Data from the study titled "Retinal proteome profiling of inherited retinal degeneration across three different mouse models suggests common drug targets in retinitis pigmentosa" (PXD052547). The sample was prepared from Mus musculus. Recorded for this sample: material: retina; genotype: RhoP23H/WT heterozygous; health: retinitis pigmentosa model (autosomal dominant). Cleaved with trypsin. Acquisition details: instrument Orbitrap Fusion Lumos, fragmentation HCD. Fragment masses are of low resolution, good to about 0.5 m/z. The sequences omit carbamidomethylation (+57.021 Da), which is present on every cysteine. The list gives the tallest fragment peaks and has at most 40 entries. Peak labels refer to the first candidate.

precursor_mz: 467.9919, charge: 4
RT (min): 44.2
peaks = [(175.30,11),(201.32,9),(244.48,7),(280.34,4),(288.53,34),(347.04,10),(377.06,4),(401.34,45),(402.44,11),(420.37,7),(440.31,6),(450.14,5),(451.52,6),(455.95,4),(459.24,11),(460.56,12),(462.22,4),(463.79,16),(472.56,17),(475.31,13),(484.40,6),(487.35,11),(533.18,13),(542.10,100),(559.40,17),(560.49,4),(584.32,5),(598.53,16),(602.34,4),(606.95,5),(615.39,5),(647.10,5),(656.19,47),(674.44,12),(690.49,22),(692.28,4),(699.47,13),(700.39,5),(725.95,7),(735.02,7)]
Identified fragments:
175.30: y1 +R
288.53: y2 +L
401.34: y3 +L
201.32: y3²⁺
472.56: y4 +A
280.34: y5²⁺ +S
674.44: y6 +D
615.39: b5
420.37: b7²⁺ +HS
484.40: b8²⁺ +Q
542.10: b9²⁺ +D
598.53: b10²⁺ +L
656.19: b11²⁺ +D
699.47: b12²⁺ +S
735.02: b13²⁺ +A
475.31: b8-H2O²⁺
690.49: b12-H2O²⁺
559.40: y5 or y10²⁺
463.79: prec-H2O⁴⁺
402.44: y3 iso1
Best hit: LRDTEHSQDLDSALLR
Estimated confidence: high
Lower-ranked matches: none close
Elemental formula: C77H129N25O29
Explained intensity: 76%
Cleavages seen: 10 of 15
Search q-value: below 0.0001
Neutral mass: 1867.938 Da
Residues the ladder does not order: L1-E5, H6-S7